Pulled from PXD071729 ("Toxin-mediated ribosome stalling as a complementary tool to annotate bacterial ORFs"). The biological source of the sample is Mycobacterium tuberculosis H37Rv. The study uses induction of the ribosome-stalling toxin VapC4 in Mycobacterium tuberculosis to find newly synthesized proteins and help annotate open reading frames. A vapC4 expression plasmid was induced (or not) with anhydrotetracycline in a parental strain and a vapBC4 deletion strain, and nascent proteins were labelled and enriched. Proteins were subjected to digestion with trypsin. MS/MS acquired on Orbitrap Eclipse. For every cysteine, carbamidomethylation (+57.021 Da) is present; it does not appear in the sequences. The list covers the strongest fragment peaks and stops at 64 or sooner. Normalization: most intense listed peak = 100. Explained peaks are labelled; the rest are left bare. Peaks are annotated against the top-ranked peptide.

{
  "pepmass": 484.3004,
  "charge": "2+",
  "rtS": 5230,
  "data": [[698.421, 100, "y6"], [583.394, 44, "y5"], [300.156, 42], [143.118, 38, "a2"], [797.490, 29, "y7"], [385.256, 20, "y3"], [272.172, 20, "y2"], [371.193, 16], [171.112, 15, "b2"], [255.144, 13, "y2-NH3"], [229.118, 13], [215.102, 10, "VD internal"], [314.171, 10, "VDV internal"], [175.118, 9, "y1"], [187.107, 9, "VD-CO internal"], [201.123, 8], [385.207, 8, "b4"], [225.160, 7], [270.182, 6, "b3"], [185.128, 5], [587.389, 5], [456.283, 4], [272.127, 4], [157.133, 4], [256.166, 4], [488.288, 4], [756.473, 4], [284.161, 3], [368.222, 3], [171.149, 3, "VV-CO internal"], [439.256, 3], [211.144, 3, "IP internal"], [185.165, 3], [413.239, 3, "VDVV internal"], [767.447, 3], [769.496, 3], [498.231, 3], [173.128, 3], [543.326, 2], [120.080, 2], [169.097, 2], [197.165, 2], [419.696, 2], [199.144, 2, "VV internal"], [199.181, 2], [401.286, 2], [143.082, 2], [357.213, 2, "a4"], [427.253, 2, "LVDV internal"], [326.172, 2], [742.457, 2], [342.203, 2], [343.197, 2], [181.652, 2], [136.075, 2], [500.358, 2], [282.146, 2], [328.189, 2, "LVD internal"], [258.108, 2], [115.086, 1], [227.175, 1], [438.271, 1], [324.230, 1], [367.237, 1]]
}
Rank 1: GLVDVVIPR [confident]
PTMs: none
Elemental formula: C44H78N12O12
Theoretical neutral mass: 966.5862 Da
Intensity explained: 66%
Bond coverage: 6 of 8
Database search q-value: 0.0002
Protein: Gamma-glutamyl phosphate reductase (proA, P9WHV1)
Location: 205-213
Taxon: Mycobacterium tuberculosis
Neutral mass: 966.586 Da